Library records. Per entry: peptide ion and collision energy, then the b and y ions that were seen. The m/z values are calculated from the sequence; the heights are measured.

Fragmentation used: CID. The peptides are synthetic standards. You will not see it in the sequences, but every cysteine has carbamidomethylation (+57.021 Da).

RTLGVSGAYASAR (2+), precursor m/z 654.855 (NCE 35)
246.156|5.0 = y2
258.156|3.0 = b2
307.685|0.3 = b6++
333.188|4.2 = y3
336.195|1.5 = b7++
348.177|0.4 = y7++
371.240|4.1 = b3
371.714|5.8 = b8++
404.225|7.4 = y4
428.262|6.7 = b4
453.246|5.3 = b9++
488.764|4.3 = b10++
526.280|0.8 = y11++
527.330|22.7 = b5
532.280|4.6 = b11++
567.289|11.5 = y5
567.799|11.5 = b12++
614.362|11.0 = b6
671.383|12.1 = b7
695.347|24.2 = y7
742.421|65.0 = b8
782.379|58.0 = y8
881.448|15.4 = y9
905.484|49.3 = b9
938.469|44.6 = y10
976.521|59.0 = b10
1051.553|64.8 = y11
1063.553|32.7 = b11
1134.590|80.1 = b12
1152.601|100.0 = y12

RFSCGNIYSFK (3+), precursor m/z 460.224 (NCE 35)
147.113|3.8 = y1
272.642|8.1 = y4++
276.123|5.0 = b4++
294.181|3.7 = y2
304.177|8.1 = b2
304.634|8.1 = b5++
329.184|10.2 = y5++
361.656|30.4 = b6++
381.213|44.6 = y3
386.205|8.1 = y6++
391.209|3.5 = b3
414.716|5.1 = y7++
418.198|76.2 = b7++
499.729|10.9 = b8++
538.247|3.2 = y9++
543.245|3.9 = b9++
544.277|100.0 = y4
551.240|9.6 = b4
608.261|9.8 = b5
611.782|3.4 = y10++
616.779|3.9 = b10++
657.361|19.3 = y5
722.304|23.2 = b6
771.404|5.2 = y6
828.425|2.5 = y7
835.388|5.1 = b7
1075.488|0.1 = y9

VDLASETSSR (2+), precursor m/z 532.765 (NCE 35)
175.119|0.9 = y1
215.103|10.8 = b2
262.151|5.6 = y2
290.140|0.1 = y5++
328.187|25.2 = b3
333.656|0.5 = y6++
349.183|12.9 = y3
369.175|1.5 = y7++
399.224|25.6 = b4
425.717|23.4 = y8++
450.231|25.6 = y4
483.230|2.3 = y9++
486.256|6.4 = b5
579.273|24.5 = y5
615.298|10.1 = b6
666.305|100.0 = y6
716.346|5.0 = b7
737.342|51.5 = y7
803.378|2.3 = b8
850.427|33.1 = y8
890.410|0.8 = b9
965.453|4.8 = y9

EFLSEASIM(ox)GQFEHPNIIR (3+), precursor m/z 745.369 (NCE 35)
258.169|0.8 = y4++
277.118|3.8 = b2
288.203|7.4 = y2
375.224|2.8 = y6++
390.202|5.5 = b3
401.287|2.9 = y3
477.234|2.3 = b4
513.280|20.3 = y8++
515.330|2.8 = y4
577.309|5.1 = y9++
605.820|30.0 = y10++
606.277|30.0 = b5
612.383|6.1 = y5
677.314|2.1 = b6
679.338|56.7 = y11++
735.880|40.5 = y12++
749.442|1.2 = y6
764.346|2.6 = b7
779.396|81.7 = y13++
811.861|1.0 = b14++
814.914|100.0 = y14++
860.388|7.3 = b15++
877.430|10.1 = b8
878.484|3.1 = y7
879.436|42.2 = y15++
917.409|1.4 = b16++
922.952|73.4 = y16++
973.951|5.0 = b17++
979.494|35.1 = y17++
1024.466|5.4 = b9
1025.553|3.1 = y8
1030.493|2.6 = b18++
1081.487|0.9 = b10
1153.611|0.4 = y9
1209.546|2.1 = b11
1210.633|0.4 = y10
1357.668|0.7 = y11
1485.657|2.9 = b13

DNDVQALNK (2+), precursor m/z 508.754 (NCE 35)
147.113|2.0 = y1
223.142|0.2 = y4++
230.077|18.4 = b2
261.156|42.2 = y2
287.171|0.1 = y5++
336.706|0.3 = y6++
345.104|34.9 = b3
374.240|18.4 = y3
394.219|1.7 = y7++
444.173|51.4 = b4
445.277|57.3 = y4
451.241|3.5 = y8++
572.231|19.8 = b5
573.336|100.0 = y5
643.268|13.6 = b6
672.404|34.0 = y6
756.352|36.4 = b7
787.431|52.9 = y7
870.395|11.6 = b8